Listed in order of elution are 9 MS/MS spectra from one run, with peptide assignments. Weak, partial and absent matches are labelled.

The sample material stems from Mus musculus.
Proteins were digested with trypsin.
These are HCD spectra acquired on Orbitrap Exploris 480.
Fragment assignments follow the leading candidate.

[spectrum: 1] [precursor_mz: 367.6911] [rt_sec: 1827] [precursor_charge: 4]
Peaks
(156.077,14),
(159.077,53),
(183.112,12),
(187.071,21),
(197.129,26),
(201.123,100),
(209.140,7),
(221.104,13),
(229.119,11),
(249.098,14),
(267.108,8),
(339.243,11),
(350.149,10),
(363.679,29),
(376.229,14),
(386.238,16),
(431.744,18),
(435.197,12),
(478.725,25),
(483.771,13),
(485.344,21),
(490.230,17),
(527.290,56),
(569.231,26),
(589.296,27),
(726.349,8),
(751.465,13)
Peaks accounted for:
485.344,y4
376.229,y6(2+) +HE
483.771,y8(2+) +SQ
527.290,y9(2+) +S
187.071,b2 +GE
431.744,y7-NH3(2+)
159.077,a2
Ranked matches:
* GEDLSSQHEPLKK (prob. 90%)
Modified residues: none
Organism: Mus musculus
Measured neutral mass: 1466.735 Da

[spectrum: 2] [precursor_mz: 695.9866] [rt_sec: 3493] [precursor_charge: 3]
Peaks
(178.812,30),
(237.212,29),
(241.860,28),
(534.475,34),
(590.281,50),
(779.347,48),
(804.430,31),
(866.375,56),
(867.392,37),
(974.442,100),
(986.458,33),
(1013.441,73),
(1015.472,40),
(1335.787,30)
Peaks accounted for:
779.347,y7
866.375,y8 +S
1013.441,y9 +F
590.281,b6
974.442,b10
Ranked matches:
* KGSSETPATDVFSSTEEGEK (prob. 90%)
Modified residues: none
Organism: Mus musculus
Measured neutral mass: 2084.938 Da

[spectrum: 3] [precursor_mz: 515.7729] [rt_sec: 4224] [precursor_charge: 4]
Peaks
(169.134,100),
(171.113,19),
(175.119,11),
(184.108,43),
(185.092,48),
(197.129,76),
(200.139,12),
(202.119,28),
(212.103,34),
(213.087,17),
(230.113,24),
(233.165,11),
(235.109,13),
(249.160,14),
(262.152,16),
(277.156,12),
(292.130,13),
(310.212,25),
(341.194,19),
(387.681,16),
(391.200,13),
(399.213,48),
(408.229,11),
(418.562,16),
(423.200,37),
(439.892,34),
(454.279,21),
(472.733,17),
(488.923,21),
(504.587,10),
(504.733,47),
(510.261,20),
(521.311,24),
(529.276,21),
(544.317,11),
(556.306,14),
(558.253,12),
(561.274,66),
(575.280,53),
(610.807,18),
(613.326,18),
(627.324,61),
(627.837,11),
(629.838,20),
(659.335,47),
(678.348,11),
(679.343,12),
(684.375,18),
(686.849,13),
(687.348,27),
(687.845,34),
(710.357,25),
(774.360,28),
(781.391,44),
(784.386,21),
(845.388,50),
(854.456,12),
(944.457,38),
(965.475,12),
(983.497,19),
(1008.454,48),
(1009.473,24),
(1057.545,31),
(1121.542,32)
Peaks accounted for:
575.280,y5
200.139,b2 +AK
613.326,b11(2+)
686.849,b12(2+) +F
558.253,y5-NH3
521.311,b5-H2O
678.348,b12-NH3(2+)
Ranked matches:
* AKELPTLKDNDFINEGQK (prob. 60%)
Measured neutral mass: 2059.062 Da
Likely co-fragmented peptide: QTPVLYAM[Oxidation]LDHSR (3+), giving y1 175.119, b2 230.113, y2 262.152, y3 399.213, y5 627.324, y6 774.360, y7 845.388, y8 1008.454, y9 1121.542

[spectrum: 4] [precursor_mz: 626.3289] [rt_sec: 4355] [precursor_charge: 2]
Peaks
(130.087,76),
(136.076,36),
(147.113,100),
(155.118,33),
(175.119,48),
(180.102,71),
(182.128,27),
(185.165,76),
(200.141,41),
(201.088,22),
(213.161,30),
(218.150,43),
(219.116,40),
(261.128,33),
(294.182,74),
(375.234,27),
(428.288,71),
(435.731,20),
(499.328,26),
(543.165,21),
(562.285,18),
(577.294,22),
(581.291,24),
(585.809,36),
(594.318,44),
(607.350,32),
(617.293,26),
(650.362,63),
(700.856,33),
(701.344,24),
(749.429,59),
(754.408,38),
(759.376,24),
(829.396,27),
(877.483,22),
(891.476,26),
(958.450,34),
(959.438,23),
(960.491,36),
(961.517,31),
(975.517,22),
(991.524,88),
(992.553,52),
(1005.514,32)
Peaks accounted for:
175.119,y1 +R
375.234,y3 +SL
650.362,y5 +FQ
749.429,y6 +V
877.483,y7 +Q
991.524,y8 +N
261.128,b2 +IM[Oxidation]
Ranked matches:
* IM[Oxidation]NQVFQSLR (prob. 99%)
Modified residues: oxidation on M2
Organism: Mus musculus
Measured neutral mass: 1250.643 Da
Likely co-fragmented peptide: M[Oxidation]VNHFIAEFK (2+), giving y1 147.113, y2 294.182, y6 754.408, b7 829.396, y7 891.476, y8 1005.514

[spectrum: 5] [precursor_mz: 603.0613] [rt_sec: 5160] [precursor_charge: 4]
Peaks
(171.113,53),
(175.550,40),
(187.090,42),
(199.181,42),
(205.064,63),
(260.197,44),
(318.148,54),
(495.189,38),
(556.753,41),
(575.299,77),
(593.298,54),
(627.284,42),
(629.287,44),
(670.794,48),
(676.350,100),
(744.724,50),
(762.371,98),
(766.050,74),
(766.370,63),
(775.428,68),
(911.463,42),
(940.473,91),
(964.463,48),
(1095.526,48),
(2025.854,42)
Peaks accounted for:
260.197,y2 +LK
575.299,y5 +EGE
676.350,y6 +T
775.428,y7 +V
762.371,y14(2+)
940.473,y17(2+) +DKI
766.050,y21(3+)
171.113,b2 +LG
318.148,b3 +M[Oxidation]
205.064,GM[Oxidation] internal
Ranked matches:
* LGM[Oxidation]IVDKIDADKDGFVTEGELK (prob. 90%)
Modified residues: oxidation on M3
Organism: Mus musculus
Measured neutral mass: 2408.216 Da

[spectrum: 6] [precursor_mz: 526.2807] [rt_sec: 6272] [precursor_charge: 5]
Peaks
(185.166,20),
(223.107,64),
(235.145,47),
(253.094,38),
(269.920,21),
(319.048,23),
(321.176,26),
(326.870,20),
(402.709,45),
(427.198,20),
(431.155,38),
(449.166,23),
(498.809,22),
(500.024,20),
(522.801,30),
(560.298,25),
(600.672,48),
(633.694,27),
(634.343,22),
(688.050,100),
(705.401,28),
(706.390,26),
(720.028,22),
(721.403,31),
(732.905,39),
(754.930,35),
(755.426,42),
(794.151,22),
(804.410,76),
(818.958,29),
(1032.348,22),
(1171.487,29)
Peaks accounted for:
321.176,y3 +SSK
804.410,y8
402.709,y8(2+)
754.930,y14(2+)
600.672,y16(3+) +YK
633.694,y17(3+) +V
688.050,y18(3+) +Y
449.166,b4-H2O
755.426,y14(2+) M+1
Ranked matches:
* ESYSVYVYKVLKQVHPDTGISSK (prob. 90%)
Modified residues: none
Measured neutral mass: 2626.367 Da

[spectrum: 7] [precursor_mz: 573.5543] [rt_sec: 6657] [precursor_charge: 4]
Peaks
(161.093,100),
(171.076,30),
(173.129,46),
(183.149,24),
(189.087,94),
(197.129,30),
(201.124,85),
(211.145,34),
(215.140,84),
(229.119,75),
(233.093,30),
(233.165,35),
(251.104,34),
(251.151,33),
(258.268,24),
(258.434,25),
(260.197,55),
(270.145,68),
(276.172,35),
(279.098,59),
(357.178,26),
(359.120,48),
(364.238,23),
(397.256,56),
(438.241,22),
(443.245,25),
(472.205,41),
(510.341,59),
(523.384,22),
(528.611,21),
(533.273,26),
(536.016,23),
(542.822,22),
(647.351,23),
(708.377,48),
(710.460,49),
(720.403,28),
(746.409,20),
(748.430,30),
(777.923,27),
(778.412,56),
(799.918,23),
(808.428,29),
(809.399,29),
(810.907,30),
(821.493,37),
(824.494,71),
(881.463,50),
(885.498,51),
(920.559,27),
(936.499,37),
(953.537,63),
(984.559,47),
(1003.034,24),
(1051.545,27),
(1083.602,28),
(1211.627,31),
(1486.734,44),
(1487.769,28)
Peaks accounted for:
260.197,y2 +LK
397.256,y3 +H
510.341,y4 +L
710.460,y6 +SL
824.494,y7 +N
953.537,y8 +E
1211.627,y10 +EE
881.463,y14(2+)
189.087,b2 +ST
171.076,b2-H2O
270.145,b3-H2O
161.093,a2
533.273,KFQE internal
Ranked matches:
* STVEIFKFQEEENSLLHLK (prob. 99%)
Modified residues: none
Organism: Mus musculus
Measured neutral mass: 2290.188 Da

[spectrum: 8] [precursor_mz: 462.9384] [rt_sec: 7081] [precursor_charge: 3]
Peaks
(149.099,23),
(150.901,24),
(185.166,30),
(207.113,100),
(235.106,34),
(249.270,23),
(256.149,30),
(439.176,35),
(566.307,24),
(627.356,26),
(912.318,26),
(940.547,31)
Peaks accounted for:
627.356,y5
940.547,y8 +TVI
235.106,b2 +SF
207.113,a2
Ranked matches:
* SFLVTVIHTLEK (prob. 90%)
Modified residues: none
Organism: Mus musculus
Measured neutral mass: 1385.793 Da

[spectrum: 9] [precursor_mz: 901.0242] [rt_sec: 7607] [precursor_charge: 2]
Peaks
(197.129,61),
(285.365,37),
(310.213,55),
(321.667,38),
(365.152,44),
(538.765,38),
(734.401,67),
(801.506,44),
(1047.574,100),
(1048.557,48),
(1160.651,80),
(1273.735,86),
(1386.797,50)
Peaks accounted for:
734.401,y5
1047.574,y8 +DVV
1160.651,y9 +L
1273.735,y10 +L
197.129,PV internal
310.213,PVL internal
Ranked matches:
* AFPVLLLDVVPWYLR (prob. 90%)
Modified residues: none
Organism: Mus musculus
Measured neutral mass: 1800.034 Da